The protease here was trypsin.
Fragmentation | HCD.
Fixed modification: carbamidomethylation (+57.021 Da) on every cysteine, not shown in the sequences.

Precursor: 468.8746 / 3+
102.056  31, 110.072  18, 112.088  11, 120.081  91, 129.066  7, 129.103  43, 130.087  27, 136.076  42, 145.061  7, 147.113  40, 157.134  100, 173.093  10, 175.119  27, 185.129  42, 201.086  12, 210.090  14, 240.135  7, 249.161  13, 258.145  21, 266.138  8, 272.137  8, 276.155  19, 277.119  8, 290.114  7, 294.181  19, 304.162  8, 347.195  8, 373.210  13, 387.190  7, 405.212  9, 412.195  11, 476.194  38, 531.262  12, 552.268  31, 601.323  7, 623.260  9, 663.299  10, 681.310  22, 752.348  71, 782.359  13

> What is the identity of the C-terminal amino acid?
Lysine, i.e. K.

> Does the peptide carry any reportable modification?
Affirmative: oxidation on M3.

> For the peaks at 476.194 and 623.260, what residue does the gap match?
A residue mass of 147.068, that of phenylalanine (F), matches the observed gap of 147.066.

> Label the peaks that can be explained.
y1 = 147.113 | y2 = 294.181 | y4 = 552.268 | y5 = 681.310 | y6 = 782.359 | b2 = 272.137 | b3^2 = 210.090 | b4 = 476.194 | b5 = 623.260 | y1-H2O = 129.103 | y1-NH3 = 130.087 | y3-H2O = 405.212 | y5-H2O = 663.299 | b3-H2O^2 = 201.086 | b4-CH4SO = 412.195 | imm(E) = 102.056 | imm(R-NH3) = 112.088 | imm(F) = 120.081

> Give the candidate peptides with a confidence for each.
RDM[Oxidation]GFTEEEFK [99%]

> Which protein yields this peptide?
Adenosine deaminase (ADA, P00813), residues 313 to 323.